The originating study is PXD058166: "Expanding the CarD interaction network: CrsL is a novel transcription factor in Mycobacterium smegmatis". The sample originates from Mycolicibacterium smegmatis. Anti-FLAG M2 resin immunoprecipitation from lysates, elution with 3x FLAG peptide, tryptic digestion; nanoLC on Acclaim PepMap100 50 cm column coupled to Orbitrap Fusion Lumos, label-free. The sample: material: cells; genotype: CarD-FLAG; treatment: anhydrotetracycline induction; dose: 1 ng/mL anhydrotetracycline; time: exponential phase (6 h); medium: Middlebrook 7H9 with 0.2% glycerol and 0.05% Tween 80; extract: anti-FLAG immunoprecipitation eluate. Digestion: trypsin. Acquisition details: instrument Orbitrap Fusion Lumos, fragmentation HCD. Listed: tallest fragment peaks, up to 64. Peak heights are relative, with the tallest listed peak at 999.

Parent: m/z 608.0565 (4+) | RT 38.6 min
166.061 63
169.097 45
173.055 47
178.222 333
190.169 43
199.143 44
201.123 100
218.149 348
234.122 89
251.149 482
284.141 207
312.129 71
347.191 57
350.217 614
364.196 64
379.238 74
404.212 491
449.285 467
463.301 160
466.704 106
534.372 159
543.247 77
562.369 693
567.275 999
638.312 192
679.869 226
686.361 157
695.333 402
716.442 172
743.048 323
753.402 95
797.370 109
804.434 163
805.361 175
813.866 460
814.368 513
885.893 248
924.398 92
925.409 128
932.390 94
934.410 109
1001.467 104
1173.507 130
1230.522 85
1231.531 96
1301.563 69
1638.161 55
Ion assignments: y2 (218.149); y3 (347.191); y4 (404.212); y5 (567.275); y5^2 (284.141); y6 (638.312); y7 (695.333); y10 (924.398); y16^2 (813.866); y18^2 (885.893); b2 (251.149); b3 (350.217); b4 (449.285); b5 (562.369); b7 (716.442); b13^2 (679.869); b14^2 (753.402); y2-NH3 (201.123); y19-H2O^2 (925.409); a5 (534.372); int(GD) (173.055); int(VV) (199.143); y16^2 13C (814.368)
Likeliest peptide: LHVVLPGSPNRGMFGGDGAYGEAK
Est. probability: 99%
Close rivals: nothing close
PTMs: none; Calculated monoisotopic mass: 2428.1958 Da; Error: +0.5 ppm; Matched intensity: 72%; Bonds covered: 15 of 23; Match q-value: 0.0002; Organism: Mycolicibacterium smegmatis; Precursor neutral mass: 2428.197 Da